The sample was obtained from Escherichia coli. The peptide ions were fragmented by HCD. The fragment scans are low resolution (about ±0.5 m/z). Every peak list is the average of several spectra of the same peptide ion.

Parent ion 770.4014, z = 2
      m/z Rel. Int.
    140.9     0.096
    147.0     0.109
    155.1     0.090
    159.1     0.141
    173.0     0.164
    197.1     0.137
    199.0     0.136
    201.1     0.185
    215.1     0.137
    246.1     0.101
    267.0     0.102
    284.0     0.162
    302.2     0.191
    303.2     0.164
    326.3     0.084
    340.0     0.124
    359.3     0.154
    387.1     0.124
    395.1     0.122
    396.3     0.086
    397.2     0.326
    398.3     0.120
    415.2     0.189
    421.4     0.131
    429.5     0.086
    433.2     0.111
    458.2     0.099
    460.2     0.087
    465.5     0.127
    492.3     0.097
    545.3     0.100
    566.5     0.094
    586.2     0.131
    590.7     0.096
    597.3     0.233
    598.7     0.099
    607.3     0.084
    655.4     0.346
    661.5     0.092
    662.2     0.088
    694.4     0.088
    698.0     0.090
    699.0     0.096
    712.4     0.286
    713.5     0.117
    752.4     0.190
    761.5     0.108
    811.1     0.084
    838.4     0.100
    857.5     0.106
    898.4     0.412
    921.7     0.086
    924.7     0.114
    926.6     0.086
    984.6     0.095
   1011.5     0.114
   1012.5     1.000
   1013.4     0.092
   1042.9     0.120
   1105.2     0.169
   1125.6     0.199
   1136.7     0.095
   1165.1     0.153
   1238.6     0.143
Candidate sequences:
* SLTLINWN[+0.9840]GFFAR | 0.99
Molecular formula: C73H106N18O19 | Calculated monoisotopic mass: 1538.7882 Da | Share of listed intensity explained: 42% | Taxon: Escherichia coli | Residues the ladder does not order: S1-L2, G9-F11, A12-R13
Annotated peaks: 159.1 imm. W, 173.0 a_2, 201.1 b_2, 246.1 y_2, 302.2 b_3, 397.2 b_4-H2O, 398.3 b_4-H2O iso1, 415.2 b_4, 597.3 y_5, 712.4 y_6, 713.5 y_6 iso1, 761.5 prec-H2O^2, 898.4 y_7, 1012.5 y_8, 1013.4 y_8 iso1, 1125.6 y_9, 1238.6 y_10